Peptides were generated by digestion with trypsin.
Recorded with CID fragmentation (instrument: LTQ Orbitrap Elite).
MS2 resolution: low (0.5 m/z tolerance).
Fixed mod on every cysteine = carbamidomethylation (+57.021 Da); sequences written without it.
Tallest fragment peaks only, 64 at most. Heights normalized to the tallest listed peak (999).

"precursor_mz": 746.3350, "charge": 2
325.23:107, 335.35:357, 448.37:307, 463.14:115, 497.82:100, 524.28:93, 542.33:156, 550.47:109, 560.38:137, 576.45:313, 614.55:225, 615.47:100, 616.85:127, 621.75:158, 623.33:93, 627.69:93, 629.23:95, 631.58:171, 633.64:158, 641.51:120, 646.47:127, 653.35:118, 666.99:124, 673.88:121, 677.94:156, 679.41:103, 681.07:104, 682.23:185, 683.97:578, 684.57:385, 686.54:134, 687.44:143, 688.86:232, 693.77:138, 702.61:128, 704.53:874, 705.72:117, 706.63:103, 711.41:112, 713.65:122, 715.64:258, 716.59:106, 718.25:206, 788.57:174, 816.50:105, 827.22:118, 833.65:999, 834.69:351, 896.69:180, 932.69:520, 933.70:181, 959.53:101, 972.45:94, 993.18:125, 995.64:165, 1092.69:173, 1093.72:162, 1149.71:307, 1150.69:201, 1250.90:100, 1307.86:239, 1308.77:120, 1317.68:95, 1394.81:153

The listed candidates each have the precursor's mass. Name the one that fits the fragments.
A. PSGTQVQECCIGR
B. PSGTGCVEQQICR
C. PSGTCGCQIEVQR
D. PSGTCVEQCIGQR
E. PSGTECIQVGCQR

PSGTGCVEQQICR, option B.

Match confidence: 99%
Explained peaks:
  335.35 y2
  448.37 y3
  576.45 y4
  704.53 y5
  833.65 y6
  932.69 y7
  1092.69 y8
  1149.71 y9
  1307.86 y11
  1394.81 y12
  560.38 b6
  788.57 b8
  1317.68 b12
  686.54 y5-H2O
  816.50 y6-NH3
  325.23 b4-H2O
  542.33 b6-H2O
  641.51 b7-H2O
  705.72 y5 isotope
  834.69 y6 isotope
  933.70 y7 isotope
  1150.69 y9 isotope
  1308.77 y11 isotope